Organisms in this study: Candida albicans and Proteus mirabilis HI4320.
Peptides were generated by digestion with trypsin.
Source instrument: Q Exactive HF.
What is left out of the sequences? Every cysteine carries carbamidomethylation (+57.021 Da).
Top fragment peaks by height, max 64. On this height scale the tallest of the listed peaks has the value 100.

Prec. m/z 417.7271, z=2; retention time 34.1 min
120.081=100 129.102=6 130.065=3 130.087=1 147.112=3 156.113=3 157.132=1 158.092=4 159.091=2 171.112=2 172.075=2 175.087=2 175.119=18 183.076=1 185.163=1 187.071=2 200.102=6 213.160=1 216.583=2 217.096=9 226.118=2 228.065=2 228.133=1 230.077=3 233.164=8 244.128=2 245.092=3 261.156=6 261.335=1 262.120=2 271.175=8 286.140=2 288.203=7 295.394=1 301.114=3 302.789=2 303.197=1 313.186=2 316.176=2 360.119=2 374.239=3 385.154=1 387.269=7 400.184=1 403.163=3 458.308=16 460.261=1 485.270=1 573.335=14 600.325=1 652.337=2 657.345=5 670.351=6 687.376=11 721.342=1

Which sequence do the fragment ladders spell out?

With m/z 417.7271 and charge 2+, the precursor has a neutral mass of 833.440 Da.

For the y series, read from the C-terminus and start from water plus a proton (19.018):
y1 175.119: +156.101 = R
y2 288.203: +113.084 = L/I
y3 387.269: +99.066 = V
y4 458.308: +71.039 = A
y5 573.335: +115.027 = D
y6 687.376: +114.041 = N
Last y ion to MH+: 147.07 = F

FNDAVLR matches; calculated mass 833.440 Da. The masses do not tell L from I, so that choice is not read from the ladders.

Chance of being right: 0.99
Fragment assignments: 175.119 y1+, 288.203 y2+, 387.269 y3+, 458.308 y4+, 573.335 y5+, 687.376 y6+, 262.120 b2+, 158.092 y1-NH3+, 271.175 y2-NH3+, 670.351 y6-NH3+, 245.092 b2-NH3+, 360.119 b3-NH3+, 171.112 internal AV, 185.163 internal VL-CO, 187.071 internal DA, 213.160 internal VL, 230.077 internal ND, 286.140 internal DAV, 301.114 internal NDA, 400.184 internal NDAV, 120.081 Imm-F